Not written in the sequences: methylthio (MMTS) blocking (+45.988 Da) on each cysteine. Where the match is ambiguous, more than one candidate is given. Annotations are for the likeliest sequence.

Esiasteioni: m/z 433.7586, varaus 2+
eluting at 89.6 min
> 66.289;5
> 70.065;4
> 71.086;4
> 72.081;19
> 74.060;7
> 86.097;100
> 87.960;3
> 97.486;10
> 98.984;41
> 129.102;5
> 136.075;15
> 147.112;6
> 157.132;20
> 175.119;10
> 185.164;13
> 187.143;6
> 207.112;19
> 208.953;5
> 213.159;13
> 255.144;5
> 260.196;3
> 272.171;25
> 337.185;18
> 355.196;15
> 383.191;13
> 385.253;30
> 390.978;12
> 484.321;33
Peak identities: [(175.12, "y1 +R"), (272.17, "y2 +P"), (385.25, "y3 +I"), (484.32, "y4 +V"), (383.19, "b4"), (255.14, "y2-NH3"), (355.20, "a4"), (185.16, "int(IV-CO)"), (213.16, "int(IV)"), (70.07, "immonium P"), (72.08, "immonium V"), (74.06, "immonium T"), (86.10, "immonium L/I")]
Top candidate: (pyro)-QGTIVIPR
Confidence in the match: confident
Molecular formula: C39H67N11O11 | Theoretical neutral mass: 865.5022 Da | Precursor error: +0.6 ppm | Matched intensity: 62% | Species: Saccharomyces cerevisiae | Order not shown by the fragments: Q1-I4

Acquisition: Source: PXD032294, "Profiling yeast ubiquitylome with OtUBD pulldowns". Sample source (organism): Saccharomyces cerevisiae. Yeast grown in YPD to mid-log phase and lysed by cryogrinding with NEM. Lysate was native or urea-denatured, then pulled down with OtUBD or control resin and eluted with glycine pH 2.5. Proteins were MMTS-alkylated, trypsin-digested and analysed by LC-MS/MS on a Q Exactive. Sample conditions: material: whole cell lysate, affinity pulldown eluate; medium: YPD; time: mid-exponential phase. Protease: trypsin. Spectra were acquired on Q Exactive.